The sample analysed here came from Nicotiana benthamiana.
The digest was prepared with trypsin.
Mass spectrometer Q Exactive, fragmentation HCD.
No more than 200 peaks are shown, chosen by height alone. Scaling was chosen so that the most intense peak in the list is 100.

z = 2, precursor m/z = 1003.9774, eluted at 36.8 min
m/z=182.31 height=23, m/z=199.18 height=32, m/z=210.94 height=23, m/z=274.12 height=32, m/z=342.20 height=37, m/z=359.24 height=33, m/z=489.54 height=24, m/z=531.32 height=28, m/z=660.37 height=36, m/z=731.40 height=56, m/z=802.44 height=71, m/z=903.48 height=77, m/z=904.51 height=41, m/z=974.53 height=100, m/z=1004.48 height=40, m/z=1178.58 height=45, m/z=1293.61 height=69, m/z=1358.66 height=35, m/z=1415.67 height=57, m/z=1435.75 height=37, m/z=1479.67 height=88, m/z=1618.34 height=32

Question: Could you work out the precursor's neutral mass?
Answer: By the relation M = (m/z − 1.00728) × 2, M is 2005.940 Da.

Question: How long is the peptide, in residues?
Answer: It contains 19 residues.

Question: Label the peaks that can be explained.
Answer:
359.24  y3
660.37  y6
731.40  y7
802.44  y8
903.48  y9
974.53  y10
1178.58  y12
1293.61  y13
1479.67  y15
342.20  b3
1358.66  y14-CH4SO
1415.67  y15-CH4SO
199.18  a2

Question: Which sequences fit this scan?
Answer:
- LLDWGEDGM[Oxidation]ATAAETAALR - 99%

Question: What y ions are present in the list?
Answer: y3, y6, y7, y8, y9, y10, y12, y13 and y15.

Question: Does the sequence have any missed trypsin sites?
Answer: The peptide contains none.

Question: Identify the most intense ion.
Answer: The ion y10 accounts for m/z 974.53: the last 10 residues (ATAAETAALR), charge 1+.